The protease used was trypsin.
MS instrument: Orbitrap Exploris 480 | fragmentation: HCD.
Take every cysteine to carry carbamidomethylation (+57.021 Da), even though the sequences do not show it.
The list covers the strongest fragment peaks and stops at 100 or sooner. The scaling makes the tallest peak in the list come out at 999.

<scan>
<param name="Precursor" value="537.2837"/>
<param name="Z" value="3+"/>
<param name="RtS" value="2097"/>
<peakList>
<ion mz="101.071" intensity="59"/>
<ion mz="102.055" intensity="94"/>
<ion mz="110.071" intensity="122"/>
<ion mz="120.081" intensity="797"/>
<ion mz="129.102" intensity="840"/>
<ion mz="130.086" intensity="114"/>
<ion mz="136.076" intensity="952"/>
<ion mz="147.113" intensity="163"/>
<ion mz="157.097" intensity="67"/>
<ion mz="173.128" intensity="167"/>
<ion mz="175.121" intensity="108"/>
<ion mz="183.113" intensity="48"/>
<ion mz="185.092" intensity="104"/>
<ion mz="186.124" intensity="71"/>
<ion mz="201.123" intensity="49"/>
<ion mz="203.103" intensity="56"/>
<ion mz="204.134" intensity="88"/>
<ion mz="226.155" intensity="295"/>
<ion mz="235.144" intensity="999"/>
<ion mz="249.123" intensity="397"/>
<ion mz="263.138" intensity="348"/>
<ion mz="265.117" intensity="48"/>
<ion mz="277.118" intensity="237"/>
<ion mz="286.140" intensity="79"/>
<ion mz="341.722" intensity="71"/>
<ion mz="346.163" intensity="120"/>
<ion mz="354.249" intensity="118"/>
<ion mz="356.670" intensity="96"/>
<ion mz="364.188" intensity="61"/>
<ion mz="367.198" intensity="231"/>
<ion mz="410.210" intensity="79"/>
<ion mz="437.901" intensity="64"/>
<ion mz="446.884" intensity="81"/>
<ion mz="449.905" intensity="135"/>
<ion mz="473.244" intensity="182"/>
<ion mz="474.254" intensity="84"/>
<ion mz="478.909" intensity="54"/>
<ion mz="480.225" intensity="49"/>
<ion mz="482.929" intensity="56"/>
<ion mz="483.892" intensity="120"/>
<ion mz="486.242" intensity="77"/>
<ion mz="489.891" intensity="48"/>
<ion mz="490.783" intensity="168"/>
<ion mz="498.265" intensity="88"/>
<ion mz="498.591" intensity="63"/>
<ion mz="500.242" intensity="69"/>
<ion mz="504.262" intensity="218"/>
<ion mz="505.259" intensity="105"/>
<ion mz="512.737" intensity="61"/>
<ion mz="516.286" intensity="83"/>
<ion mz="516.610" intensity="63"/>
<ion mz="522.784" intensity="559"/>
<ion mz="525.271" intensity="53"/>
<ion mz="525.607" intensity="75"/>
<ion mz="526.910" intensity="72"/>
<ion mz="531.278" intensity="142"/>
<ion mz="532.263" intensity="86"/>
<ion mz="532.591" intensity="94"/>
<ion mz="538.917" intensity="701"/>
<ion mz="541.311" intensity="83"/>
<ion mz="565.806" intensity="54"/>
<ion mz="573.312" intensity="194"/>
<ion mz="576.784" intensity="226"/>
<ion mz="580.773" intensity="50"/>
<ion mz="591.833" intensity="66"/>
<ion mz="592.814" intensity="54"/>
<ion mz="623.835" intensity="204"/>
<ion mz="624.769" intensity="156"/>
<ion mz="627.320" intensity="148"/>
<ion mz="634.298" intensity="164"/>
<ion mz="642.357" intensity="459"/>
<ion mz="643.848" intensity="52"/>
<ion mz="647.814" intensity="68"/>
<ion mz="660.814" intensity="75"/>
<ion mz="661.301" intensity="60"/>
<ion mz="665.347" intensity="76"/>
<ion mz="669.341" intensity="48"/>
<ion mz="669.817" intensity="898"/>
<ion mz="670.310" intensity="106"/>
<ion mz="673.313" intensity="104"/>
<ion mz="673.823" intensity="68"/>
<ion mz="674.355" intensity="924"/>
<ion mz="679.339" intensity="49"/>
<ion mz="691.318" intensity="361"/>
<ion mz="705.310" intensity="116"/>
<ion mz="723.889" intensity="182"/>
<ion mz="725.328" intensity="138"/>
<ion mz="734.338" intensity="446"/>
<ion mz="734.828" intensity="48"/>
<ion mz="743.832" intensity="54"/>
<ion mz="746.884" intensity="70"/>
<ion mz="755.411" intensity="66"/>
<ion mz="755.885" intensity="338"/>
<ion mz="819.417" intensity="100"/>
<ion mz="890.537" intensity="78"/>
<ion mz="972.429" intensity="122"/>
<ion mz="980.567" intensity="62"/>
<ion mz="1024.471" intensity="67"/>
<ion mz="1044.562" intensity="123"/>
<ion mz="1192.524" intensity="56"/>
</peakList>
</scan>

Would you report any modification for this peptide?
Modified: yes (oxidation on M13).

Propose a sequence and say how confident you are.
VYTTTPKKPNSAM[Oxidation]R, probability 99%

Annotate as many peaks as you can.
175.121 y1 +R
480.225 y4 +SAM[Oxidation]
691.318 y6 +PN
346.163 y6++
819.417 y7 +K
410.210 y7++
474.254 y8++ +K
1044.562 y9 +P
522.784 y9++
573.312 y10++ +T
623.835 y11++ +T
674.355 y12++ +T
449.905 y12+++
755.885 y13++ +Y
504.262 y13+++
263.138 b2 +VY
364.188 b3 +T
565.806 b10++
627.320 y6-CH4SO
673.313 y6-H2O
755.411 y7-CH4SO
980.567 y9-CH4SO
490.783 y9-CH4SO++
541.311 y10-CH4SO++
591.833 y11-CH4SO++
642.357 y12-CH4SO++
665.347 y12-H2O++
723.889 y13-CH4SO++
746.884 y13-H2O++
235.144 a2
531.278 precursor-H2O+++
354.249 internal-PKK
136.076 imm. Y